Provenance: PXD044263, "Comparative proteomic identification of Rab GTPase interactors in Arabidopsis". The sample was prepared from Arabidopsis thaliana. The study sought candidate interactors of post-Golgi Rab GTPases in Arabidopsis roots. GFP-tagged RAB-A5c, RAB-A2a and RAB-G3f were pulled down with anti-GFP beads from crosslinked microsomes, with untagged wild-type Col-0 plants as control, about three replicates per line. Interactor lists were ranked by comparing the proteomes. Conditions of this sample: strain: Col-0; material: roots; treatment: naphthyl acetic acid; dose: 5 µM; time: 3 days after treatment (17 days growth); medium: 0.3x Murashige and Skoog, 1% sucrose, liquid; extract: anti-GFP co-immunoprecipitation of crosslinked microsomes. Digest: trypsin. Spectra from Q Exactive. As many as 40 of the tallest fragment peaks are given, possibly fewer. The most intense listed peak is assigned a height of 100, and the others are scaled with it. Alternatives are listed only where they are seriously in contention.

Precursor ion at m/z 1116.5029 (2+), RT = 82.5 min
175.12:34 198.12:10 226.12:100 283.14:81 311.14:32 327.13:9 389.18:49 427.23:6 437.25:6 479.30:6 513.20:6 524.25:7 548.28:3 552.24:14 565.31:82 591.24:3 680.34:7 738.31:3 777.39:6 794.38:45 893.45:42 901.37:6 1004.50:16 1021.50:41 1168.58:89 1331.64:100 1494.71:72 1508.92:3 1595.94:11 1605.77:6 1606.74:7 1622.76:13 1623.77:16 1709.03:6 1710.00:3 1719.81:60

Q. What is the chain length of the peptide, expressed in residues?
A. 17 residues in total.

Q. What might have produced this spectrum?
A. {"YFSDPQYYFQVNDQYVR": 0.99}

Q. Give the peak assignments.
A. 175.12 is y1, 198.12 is int(PQ-CO), 226.12 is int(PQ), 283.14 is a2, 311.14 is b2, 327.13 is int(YY), 389.18 is int(PQY), 437.25 is y3, 513.20 is b4, 548.28 is y4-NH3, 552.24 is int(PQYY), 565.31 is y4, 680.34 is y5, 738.31 is b6, 794.38 is y6, 893.45 is y7, 901.37 is b7, 1021.50 is y8, 1168.58 is y9, 1331.64 is y10, 1494.71 is y11, 1622.76 is y12, 1623.77 is y12 isotope, 1719.81 is y13